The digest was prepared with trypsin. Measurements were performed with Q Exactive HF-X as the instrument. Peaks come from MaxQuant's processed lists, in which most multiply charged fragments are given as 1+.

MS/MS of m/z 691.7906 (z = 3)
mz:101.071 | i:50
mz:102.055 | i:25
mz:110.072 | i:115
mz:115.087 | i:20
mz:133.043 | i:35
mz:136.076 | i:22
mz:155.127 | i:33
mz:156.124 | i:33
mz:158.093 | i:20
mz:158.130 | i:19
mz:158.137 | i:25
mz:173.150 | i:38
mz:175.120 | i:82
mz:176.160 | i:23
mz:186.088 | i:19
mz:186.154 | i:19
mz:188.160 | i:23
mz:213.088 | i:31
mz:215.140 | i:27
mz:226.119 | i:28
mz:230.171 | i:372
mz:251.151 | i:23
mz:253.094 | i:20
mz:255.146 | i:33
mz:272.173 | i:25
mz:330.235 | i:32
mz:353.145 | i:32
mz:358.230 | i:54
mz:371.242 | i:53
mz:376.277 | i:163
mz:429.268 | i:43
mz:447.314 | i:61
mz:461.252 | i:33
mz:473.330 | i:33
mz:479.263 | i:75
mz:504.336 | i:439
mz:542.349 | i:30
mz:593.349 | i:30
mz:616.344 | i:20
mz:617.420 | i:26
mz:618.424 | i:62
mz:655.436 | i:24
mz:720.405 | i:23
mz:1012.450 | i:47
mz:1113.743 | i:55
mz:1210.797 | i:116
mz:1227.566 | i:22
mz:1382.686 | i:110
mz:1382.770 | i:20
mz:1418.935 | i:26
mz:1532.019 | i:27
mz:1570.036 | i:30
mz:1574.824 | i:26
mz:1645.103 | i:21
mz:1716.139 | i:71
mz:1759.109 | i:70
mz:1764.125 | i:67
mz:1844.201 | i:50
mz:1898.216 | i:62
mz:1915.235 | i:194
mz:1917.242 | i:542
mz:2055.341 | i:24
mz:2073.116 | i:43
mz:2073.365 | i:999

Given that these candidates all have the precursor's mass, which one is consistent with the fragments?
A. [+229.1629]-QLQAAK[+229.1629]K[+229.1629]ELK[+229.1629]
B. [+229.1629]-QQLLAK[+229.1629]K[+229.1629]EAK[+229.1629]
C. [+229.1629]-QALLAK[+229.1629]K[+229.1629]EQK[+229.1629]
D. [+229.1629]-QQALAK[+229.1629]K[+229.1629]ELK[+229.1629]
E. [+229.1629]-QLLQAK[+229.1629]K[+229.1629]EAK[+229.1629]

The peptide is [+229.1629]-QALLAK[+229.1629]K[+229.1629]EQK[+229.1629] (C).

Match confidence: firm
Peaks accounted for: [(101.071, "immonium Q"), (102.055, "immonium E"), (230.171, "whole tag"), (330.235, "a_1"), (358.230, "b_1"), (376.277, "y_1"), (429.268, "b_2"), (504.336, "y_2"), (542.349, "b_3"), (655.436, "b_4"), (1418.935, "y_6"), (1532.019, "y_7"), (1570.036, "b_8"), (1645.103, "y_8"), (1716.139, "y_9"), (2073.365, "prec")]